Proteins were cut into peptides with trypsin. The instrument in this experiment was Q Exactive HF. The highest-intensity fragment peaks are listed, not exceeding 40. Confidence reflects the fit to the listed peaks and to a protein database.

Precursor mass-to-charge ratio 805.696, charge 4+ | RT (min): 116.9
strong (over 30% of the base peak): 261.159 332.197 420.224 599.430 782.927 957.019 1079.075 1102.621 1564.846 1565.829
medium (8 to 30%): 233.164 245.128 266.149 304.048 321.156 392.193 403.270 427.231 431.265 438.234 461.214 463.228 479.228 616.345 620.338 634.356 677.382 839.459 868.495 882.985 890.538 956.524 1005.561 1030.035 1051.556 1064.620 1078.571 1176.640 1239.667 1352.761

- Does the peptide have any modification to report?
  No.

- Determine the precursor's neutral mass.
  With 1.00728 as the proton mass, (m/z − 1.00728) × 4 = 3218.755 Da.

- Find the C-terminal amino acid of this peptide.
  The residue is arginine (R).

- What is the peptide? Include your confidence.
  {"FIAVPGPSVPVPFFSLPDIHPDQVVYILR": 0.99}

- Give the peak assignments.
  233.164 a2+; 245.128 PF internal; 261.159 b2+; 332.197 b3+; 392.193 PFF internal; 403.270 a4+; 431.265 b4+; 438.234 PGPSV internal; 463.228 PDIH internal; 479.228 PFFS internal; 620.338 y10++; 782.927 y13++; 839.459 y14++; 868.495 b9+; 882.985 y15++; 890.538 y7+; 956.524 y16++; 1005.561 y8+; 1030.035 y17++; 1064.620 b11+; 1078.571 y18++; 1079.075 y18++ isotope; 1102.621 y9+; 1176.640 y20++; 1239.667 y10+; 1352.761 y11+; 1564.846 y13+

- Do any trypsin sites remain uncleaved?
  Missed sites: 0.

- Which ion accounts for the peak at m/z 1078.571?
  The ion y18++ accounts for m/z 1078.571: the last 18 residues (PFFSLPDIHPDQVVYILR), charge 2+.